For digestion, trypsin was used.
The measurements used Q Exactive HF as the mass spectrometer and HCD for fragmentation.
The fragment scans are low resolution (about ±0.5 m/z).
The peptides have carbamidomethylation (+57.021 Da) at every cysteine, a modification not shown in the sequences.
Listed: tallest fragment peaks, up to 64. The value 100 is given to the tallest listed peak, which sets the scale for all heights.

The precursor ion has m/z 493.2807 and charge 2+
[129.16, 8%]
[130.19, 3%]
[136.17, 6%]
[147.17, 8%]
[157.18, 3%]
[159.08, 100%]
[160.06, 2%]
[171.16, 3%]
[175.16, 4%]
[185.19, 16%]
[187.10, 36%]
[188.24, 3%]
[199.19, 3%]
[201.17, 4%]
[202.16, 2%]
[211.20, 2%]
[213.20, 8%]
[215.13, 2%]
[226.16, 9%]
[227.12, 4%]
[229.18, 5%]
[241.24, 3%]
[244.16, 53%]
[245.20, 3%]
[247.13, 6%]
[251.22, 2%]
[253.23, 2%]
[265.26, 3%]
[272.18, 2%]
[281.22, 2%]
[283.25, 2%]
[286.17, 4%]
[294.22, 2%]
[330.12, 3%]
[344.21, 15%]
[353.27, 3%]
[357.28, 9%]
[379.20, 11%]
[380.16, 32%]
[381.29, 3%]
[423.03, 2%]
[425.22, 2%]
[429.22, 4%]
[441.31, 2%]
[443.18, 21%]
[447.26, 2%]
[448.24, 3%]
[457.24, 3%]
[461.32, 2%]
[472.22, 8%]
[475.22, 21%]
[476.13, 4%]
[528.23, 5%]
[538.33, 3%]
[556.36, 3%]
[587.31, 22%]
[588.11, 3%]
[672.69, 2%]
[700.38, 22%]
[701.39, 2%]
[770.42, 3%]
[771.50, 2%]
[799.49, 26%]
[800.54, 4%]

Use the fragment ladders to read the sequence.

Neutral precursor mass: 984.547 Da, from m/z 493.2807 at charge 2+.

Start at 19.018 (water plus a proton) and follow the y series from the C-terminus:
y1 147.17: +128.15 = K/Q
y2 244.16: +96.99 = P
y3 357.28: +113.12 = L/I
y4 472.22: +114.94 = D
y5 587.31: +115.09 = D
y6 700.38: +113.07 = L/I
y7 799.49: +99.11 = V
Mass difference, last y ion to MH+: 186.06 = a gap that could be W, or A + D, or E + G, or S + V

Starting from a proton (1.007), the b series reads from the N-terminus:
b 187.10: +186.09 = a gap that could be W, or A + D, or E + G, or S + V
b 286.17: +99.07 = V

Combined: (186.09 Da)VLDDLP(K/Q). These steps give only the mass of each gap. L is written for L/I.

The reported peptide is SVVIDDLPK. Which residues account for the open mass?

186.09 = SV (calculated 186.100)
Whole peptide: calculated 984.549 Da, measured 984.547.

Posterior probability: 0.99
Peak labels:
| m/z | ion |
|---|---|
| 129.16 | y1-H2O |
| 147.17 | y1 |
| 159.08 | a2 |
| 187.10 | b2 |
| 226.16 | y2-H2O |
| 244.16 | y2 |
| 286.17 | b3 |
| 357.28 | y3 |
| 472.22 | y4 |
| 587.31 | y5 |
| 700.38 | y6 |
| 701.39 | y6+i |
| 799.49 | y7 |
| 800.54 | y7+i |